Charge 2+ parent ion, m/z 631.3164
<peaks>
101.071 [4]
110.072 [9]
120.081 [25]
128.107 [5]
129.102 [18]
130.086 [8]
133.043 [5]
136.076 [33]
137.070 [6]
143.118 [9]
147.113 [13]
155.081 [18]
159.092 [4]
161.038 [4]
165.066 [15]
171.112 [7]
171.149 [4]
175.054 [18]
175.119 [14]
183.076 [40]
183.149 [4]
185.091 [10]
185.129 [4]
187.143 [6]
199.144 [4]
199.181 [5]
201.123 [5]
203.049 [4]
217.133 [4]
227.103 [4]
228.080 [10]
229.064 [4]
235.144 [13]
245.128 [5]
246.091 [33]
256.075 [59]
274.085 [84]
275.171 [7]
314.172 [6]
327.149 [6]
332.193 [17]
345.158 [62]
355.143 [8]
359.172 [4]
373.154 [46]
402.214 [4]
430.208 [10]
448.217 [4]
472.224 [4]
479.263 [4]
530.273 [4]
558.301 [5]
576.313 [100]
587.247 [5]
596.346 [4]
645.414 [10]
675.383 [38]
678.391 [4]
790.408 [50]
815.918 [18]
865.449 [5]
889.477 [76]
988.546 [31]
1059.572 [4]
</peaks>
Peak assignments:
| m/z | ion |
|---|---|
| 147.113 | y1+ |
| 275.171 | y3+ |
| 332.193 | y4+ |
| 479.263 | y5+ |
| 576.313 | y6+ |
| 675.383 | y7+ |
| 790.408 | y8+ |
| 889.477 | y9+ |
| 988.546 | y10+ |
| 203.049 | b1+ |
| 274.085 | b2+ |
| 373.154 | b3+ |
| 472.224 | b4+ |
| 587.247 | b5+ |
| 129.102 | y1-H2O+ |
| 130.086 | y1-NH3+ |
| 201.123 | y2-NH3+ |
| 256.075 | b2-H2O+ |
| 355.143 | b3-H2O+ |
| 175.054 | a1+ |
| 246.091 | a2+ |
| 345.158 | a3+ |
| 143.118 | int(AV-CO) |
| 171.112 | int(AV) |
| 171.149 | int(VV-CO) |
| 199.144 | int(VV) |
| 217.133 | int(PF-CO) |
| 245.128 | int(PF) |
| 314.172 | int(VVD) |
| 359.172 | int(PFGG) |
| 430.208 | int(PFGGA) |
| 120.081 | imm(F) |
| 133.043 | imm(C(cam)) |
Putative IDs: {"[+42.0106]-C[+57.0215]AVVDVPFGGAK": "highly likely"}
Chemical formula: C56H88N14O17S; Monoisotopic mass: 1260.6173 Da; Explained intensity: 74%; Bonds covered: 10 of 11; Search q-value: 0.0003; Protein match: Glutamate dehydrogenase 1, mitochondrial (Glud1, P26443); Protein positions: 172-183

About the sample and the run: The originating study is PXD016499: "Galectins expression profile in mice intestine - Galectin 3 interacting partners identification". Sample: Mus musculus. The proteins had been digested by trypsin. For these spectra the fragmentation method was HCD.